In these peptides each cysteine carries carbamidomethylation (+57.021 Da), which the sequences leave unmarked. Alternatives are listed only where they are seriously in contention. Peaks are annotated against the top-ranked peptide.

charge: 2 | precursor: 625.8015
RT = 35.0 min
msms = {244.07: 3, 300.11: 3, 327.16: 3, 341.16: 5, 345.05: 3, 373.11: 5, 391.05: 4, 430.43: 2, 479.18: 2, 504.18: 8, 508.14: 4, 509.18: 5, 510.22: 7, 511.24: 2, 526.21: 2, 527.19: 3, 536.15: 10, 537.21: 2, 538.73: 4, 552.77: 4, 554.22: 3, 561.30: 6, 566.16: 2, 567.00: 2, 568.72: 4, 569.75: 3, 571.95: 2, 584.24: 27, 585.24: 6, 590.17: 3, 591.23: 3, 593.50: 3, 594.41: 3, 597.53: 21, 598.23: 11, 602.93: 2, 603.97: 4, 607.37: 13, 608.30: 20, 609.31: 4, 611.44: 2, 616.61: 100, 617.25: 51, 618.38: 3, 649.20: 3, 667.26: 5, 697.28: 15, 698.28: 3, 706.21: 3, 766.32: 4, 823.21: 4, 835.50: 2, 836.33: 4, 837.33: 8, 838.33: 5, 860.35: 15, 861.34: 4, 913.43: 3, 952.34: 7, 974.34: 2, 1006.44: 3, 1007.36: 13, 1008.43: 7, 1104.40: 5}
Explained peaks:
341.16	y3+
527.19	y4+
584.24	y5+
697.28	y6+
860.35	y7+
1007.36	y8+
504.18	y8++
244.07	b2+
391.05	b3+
554.22	b4+
667.26	b5+
509.18	y4-H2O+
510.22	y4-NH3+
566.16	y5-H2O+
373.11	b3-H2O+
536.15	b4-H2O+
649.20	b5-H2O+
706.21	b6-H2O+
526.21	a4+
616.61	precursor-H2O++
511.24	y4-NH3+ 13C
585.24	y5+ 13C
698.28	y6+ 13C
861.34	y7+ 13C
1008.43	y8+ 13C
Putative peptide: ENFYIGWGHK
Chance of being right: 99%
Alternative assignments: none
Formula: C60H79N15O15
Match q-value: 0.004
Neutral mass: 1249.588 Da
Peptide ends: one end was not made by the enzyme

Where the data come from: The sample: run type: standard; material: synthetic tryptic peptide pool. The mass spectrometer used was Orbitrap Fusion ETD, with CID as the fragmentation method. Expect fragment mass errors of up to 0.5 m/z. The sample consists of synthetic peptides.